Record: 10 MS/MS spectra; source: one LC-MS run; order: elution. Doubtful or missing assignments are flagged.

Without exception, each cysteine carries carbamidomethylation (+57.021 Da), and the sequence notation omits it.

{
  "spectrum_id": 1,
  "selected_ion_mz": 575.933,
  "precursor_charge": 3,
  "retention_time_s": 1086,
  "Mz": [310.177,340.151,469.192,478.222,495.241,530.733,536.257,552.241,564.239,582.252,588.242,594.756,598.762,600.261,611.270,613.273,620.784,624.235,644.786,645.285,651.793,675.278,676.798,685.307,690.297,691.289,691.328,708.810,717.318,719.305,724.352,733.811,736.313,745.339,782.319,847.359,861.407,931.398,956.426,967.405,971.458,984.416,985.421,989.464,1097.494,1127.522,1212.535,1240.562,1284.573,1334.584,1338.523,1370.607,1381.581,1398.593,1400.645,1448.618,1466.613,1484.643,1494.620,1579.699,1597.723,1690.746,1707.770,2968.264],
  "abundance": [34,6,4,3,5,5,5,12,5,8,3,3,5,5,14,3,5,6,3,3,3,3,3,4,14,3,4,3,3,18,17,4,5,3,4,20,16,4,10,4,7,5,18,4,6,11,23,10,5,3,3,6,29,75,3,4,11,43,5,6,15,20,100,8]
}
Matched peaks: 310.18 [y2], 611.27 [y5], 724.35 [y6], 861.41 [y7], 989.46 [y8], 495.24 [y8++], 1240.56 [y10], 620.78 [y10++], 685.31 [y11++], 1484.64 [y12], 1597.72 [y13], 600.26 [b5], 708.81 [b12++], 1579.70 [b13], 478.22 [y4-H2O], 971.46 [y8-H2O], 676.80 [y11-NH3++], 1466.61 [y12-H2O], 733.81 [y12-H2O++], 340.15 [b3-NH3], 469.19 [b4-NH3], 582.25 [b5-H2O], 719.31 [b6-H2O], 847.36 [b7-H2O], 984.42 [b8-H2O], 985.42 [b8-NH3], 1097.49 [b9-H2O], 1212.54 [b10-H2O], 1284.57 [b11-NH3], 1398.59 [b12-H2O]
Rank 1: QLDENHQHLDADYK - high, 99%
Calculated monoisotopic mass: 1724.7754 Da; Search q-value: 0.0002

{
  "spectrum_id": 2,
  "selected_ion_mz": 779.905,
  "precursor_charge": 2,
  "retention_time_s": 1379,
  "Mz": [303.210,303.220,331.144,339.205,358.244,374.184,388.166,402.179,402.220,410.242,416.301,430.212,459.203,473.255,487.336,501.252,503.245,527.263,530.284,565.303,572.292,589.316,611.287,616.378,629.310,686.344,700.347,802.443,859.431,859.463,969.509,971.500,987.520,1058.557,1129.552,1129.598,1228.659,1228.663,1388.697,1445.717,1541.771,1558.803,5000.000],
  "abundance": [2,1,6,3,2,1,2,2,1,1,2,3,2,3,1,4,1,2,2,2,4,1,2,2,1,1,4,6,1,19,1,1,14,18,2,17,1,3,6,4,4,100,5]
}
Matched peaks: 303.21 [y2], 416.30 [y3], 487.34 [y4], 616.38 [y5], 802.44 [y7], 859.46 [y8], 987.52 [y9], 1058.56 [y10], 1129.60 [y11], 565.30 [y11++], 1228.66 [y12], 1388.70 [y13], 1445.72 [y14], 331.14 [b3], 430.21 [b4], 501.25 [b5], 572.29 [b6], 700.35 [b7], 969.51 [y9-H2O], 686.34 [y13-NH3++], 402.22 [a4], 473.26 [a5], 1558.80 [prec], 388.17 [int. GCVA], 402.18 [int. CVAA]
Rank 1: LGCVAAQGGEEAIKR - high, 99%
Calculated monoisotopic mass: 1557.7933 Da; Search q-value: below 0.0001

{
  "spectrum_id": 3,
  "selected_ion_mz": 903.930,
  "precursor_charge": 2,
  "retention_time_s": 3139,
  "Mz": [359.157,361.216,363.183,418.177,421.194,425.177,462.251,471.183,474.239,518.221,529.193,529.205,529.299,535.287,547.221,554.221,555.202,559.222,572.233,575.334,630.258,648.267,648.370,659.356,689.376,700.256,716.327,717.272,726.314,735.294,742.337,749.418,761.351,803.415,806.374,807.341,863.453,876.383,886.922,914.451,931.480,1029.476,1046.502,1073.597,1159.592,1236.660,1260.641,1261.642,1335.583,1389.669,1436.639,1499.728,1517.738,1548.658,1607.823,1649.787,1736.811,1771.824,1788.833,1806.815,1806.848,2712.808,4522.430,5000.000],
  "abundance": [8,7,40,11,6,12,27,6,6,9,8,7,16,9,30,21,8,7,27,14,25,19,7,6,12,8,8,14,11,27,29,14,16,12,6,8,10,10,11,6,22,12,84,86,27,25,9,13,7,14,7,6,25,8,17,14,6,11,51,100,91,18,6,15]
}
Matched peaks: 363.18 [y3], 462.25 [y4], 575.33 [y5], 689.38 [y6], 803.42 [y7], 931.48 [y8], 1046.50 [y9], 1159.59 [y10], 1260.64 [y11], 1389.67 [y12], 1517.74 [y13], 418.18 [b4], 547.22 [b5], 648.27 [b6], 761.35 [b7], 876.38 [b8], 914.45 [y8-NH3], 1029.48 [y9-NH3], 1499.73 [y13-H2O], 529.21 [b5-H2O], 630.26 [b6-H2O], 1806.85 [prec], 359.16 [int. QET], 1261.64 [y11 isotope]
Rank 1: ASMQETIDQNNLVGMR - high, 99%
Calculated monoisotopic mass: 1805.8400 Da; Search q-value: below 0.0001; Protein match: dihydroxy-acid dehydratase (IlvD, A0A4Y5R903); Position in protein: 63-78

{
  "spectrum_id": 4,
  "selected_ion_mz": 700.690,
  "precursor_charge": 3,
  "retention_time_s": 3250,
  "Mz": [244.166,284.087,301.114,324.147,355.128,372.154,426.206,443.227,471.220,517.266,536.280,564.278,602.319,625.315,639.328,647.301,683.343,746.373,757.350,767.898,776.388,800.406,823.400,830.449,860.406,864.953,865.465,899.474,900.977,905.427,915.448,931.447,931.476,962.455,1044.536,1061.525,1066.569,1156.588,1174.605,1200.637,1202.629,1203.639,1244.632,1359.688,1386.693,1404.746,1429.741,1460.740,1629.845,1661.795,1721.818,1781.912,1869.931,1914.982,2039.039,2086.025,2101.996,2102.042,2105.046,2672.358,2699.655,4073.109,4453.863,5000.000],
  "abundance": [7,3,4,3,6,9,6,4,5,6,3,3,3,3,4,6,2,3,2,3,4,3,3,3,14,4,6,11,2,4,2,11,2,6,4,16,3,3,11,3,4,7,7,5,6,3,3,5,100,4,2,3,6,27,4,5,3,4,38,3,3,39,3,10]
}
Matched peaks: 244.17 [y2], 830.45 [y7], 1066.57 [y9], 1203.64 [y10], 602.32 [y10++], 1629.85 [y14], 864.95 [y15++], 1914.98 [y17], 301.11 [b3], 372.15 [b4], 471.22 [b5], 1386.69 [y12-NH3], 1781.91 [y16-H2O], 284.09 [b3-NH3], 355.13 [b4-NH3], 683.34 [b13-H2O++], 443.23 [a5], 564.28 [int. PETVH]
Rank 1: GQDAVPETVHHVICVVDPK - fairly high, 90%
Calculated monoisotopic mass: 2099.0470 Da; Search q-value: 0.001

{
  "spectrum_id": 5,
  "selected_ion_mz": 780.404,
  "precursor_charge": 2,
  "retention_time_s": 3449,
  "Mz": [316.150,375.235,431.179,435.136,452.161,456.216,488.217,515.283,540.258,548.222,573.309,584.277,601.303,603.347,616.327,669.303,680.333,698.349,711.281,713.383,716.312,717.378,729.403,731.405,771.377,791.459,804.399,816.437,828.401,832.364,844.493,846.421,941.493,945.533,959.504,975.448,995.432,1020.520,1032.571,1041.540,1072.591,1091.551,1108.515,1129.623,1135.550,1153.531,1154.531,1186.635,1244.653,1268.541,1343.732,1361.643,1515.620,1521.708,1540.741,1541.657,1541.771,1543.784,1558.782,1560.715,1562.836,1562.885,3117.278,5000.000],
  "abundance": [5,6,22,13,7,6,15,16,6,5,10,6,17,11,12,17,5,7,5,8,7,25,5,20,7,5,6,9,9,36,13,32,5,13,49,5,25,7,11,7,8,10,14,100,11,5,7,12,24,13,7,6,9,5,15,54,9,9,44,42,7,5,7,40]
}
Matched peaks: 375.24 [y3], 603.35 [y5], 731.41 [y6], 844.49 [y7], 945.53 [y8], 1032.57 [y9], 1129.62 [y10], 1244.65 [y11], 1343.73 [y12], 316.15 [b3], 431.18 [b4], 716.31 [b7]
Rank 1: TDVDPSTLQLDVTR - high, 99%
Calculated monoisotopic mass: 1558.7839 Da; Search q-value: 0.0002
Likely also present: QYCLYYEMAYR (2+), giving 452.16 [b3], 540.26 [y4], 669.30 [y5], 832.36 [y6], 995.43 [y7], 1108.52 [y8], 1268.54 [y9]

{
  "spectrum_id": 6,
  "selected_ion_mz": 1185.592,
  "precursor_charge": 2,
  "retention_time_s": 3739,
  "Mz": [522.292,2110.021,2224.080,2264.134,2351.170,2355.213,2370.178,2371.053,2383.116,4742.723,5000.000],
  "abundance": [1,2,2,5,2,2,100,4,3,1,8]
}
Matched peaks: 522.29 [y4], 2110.02 [y18], 2224.08 [b19], 2370.18 [prec]
Rank 1: FIHSENQHLVSQEALDFLDK - very low, 30%; alternatively FLHSENQHLVSQEALDFLDK - very low, 30%; alternatively other - low, 40%
These differ only by I and L, which have the same mass.

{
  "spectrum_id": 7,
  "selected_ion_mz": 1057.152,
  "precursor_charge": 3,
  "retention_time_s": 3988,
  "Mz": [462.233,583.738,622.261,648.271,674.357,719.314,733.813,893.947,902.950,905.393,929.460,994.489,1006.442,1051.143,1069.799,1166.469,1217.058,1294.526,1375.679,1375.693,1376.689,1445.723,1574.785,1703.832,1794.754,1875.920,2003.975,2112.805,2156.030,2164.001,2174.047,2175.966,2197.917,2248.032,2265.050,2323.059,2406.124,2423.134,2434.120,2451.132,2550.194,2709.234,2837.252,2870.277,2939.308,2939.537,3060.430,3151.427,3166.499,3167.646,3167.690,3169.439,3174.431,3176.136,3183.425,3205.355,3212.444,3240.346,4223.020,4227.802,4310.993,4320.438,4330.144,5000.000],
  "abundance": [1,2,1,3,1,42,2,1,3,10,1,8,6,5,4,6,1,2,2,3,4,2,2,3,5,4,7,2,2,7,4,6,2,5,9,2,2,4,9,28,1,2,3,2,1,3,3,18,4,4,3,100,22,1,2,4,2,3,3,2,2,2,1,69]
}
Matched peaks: 462.23 [y4], 622.26 [y5], 719.31 [y6], 905.39 [y7], 1006.44 [y8], 1166.47 [y9], 583.74 [y9++], 1294.53 [y10], 733.81 [y12++], 1794.75 [y15], 2175.97 [y19], 2870.28 [y25], 994.49 [b8], 1375.69 [b12], 1574.79 [b14], 1703.83 [b15], 902.95 [b16++], 1875.92 [b17], 2003.98 [b18], 2164.00 [b19], 2265.05 [b20], 2451.13 [b21], 2837.25 [b24], 929.46 [b17-H2O++], 2248.03 [b20-NH3], 2434.12 [b21-NH3], 1217.06 [b21-H2O++], 2423.13 [a21], 1051.14 [prec-H2O+++], 3169.44 [prec], 1376.69 [b12 isotope]
Rank 1: LWWVQHGSPQGVAQETAQCTWPCETGR - high, 99%
Calculated monoisotopic mass: 3168.4294 Da; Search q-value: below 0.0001

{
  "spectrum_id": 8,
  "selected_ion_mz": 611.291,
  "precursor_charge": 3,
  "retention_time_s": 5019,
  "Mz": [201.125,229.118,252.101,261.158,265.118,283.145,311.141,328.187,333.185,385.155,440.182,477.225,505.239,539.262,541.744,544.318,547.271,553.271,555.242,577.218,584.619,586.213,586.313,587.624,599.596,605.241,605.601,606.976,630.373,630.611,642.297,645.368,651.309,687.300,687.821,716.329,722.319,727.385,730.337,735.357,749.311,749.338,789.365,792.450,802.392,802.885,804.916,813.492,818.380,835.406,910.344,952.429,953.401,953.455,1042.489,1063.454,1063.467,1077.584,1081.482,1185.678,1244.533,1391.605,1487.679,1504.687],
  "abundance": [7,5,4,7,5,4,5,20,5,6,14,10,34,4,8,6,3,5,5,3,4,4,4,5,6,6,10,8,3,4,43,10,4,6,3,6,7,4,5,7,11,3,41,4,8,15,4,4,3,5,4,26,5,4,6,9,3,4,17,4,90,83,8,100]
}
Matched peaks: 333.19 [y3], 505.24 [y5], 642.30 [y6], 789.37 [y7], 952.43 [y8], 1244.53 [y10], 1391.61 [y11], 1504.69 [y12], 229.12 [b2], 328.19 [b3], 1063.45 [y9-H2O], 687.30 [y11-H2O++], 201.13 [a2], 261.16 [int. LF], 283.15 [int. FY-CO], 311.14 [int. FY], 440.18 [int. FYE]
Rank 1: DLVLFYEYFHGDTGR - high, 99%
Calculated monoisotopic mass: 1830.8577 Da; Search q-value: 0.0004

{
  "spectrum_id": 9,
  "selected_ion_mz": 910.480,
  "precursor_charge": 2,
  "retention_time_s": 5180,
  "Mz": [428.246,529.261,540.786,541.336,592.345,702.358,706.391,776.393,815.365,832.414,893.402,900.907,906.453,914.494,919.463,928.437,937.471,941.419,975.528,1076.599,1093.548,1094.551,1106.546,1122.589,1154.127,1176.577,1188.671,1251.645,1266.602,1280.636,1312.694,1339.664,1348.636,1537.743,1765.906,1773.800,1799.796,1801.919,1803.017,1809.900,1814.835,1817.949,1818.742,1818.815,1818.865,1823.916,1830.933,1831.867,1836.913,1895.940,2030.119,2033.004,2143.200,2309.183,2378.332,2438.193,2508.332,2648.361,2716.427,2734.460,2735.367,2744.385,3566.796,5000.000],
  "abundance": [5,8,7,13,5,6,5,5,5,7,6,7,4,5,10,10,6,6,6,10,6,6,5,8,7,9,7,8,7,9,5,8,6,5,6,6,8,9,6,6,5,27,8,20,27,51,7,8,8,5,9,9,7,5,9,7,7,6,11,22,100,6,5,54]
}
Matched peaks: 592.35 [y5], 706.39 [y6], 1093.55 [y9], 428.25 [b4], 541.34 [b5], 1094.55 [y9 isotope]
Rank 1: TLVNLWNCLNGQFIK - fairly high, 90%
Calculated monoisotopic mass: 1818.9451 Da; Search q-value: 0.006

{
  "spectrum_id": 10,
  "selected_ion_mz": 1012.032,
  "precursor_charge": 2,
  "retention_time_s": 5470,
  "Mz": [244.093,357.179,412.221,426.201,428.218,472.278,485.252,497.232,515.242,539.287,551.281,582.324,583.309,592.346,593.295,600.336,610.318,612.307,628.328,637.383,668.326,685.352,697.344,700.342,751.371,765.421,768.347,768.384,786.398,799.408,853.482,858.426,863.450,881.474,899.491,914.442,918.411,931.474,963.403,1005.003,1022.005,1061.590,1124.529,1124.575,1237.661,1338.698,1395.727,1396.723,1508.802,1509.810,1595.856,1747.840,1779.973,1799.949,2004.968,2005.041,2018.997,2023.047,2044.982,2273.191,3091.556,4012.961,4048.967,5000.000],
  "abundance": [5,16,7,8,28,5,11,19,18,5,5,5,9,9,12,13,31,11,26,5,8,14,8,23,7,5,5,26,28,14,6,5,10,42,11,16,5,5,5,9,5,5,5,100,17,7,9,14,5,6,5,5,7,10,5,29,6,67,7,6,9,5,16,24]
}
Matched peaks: 485.25 [y3], 700.34 [y5], 799.41 [y6], 914.44 [y7], 1124.58 [y9], 1237.66 [y10], 1338.70 [y11], 1395.73 [y12], 1508.80 [y13], 1595.86 [y14], 1779.97 [y16], 244.09 [b2], 357.18 [b3], 428.22 [b4], 515.24 [b5], 628.33 [b6], 685.35 [b7], 786.40 [b8], 899.49 [b9], 497.23 [b5-H2O], 610.32 [b6-H2O], 668.33 [b7-NH3], 768.38 [b8-H2O], 881.47 [b9-H2O], 600.34 [a6], 2023.05 [prec], 1396.72 [y12 isotope], 1509.81 [y13 isotope]
Rank 1: NELASLGTLPIDVSQFYR - high, 99%
Calculated monoisotopic mass: 2022.0422 Da; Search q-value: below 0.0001

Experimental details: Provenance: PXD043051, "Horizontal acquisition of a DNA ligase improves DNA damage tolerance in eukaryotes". The sample under study is from Adineta vaga. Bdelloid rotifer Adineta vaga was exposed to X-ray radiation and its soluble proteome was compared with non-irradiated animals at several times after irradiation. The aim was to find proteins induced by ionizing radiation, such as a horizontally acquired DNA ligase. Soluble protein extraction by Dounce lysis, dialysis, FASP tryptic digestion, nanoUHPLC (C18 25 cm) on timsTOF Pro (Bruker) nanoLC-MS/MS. The protease used was trypsin. The measurements were made on timsTOF Pro.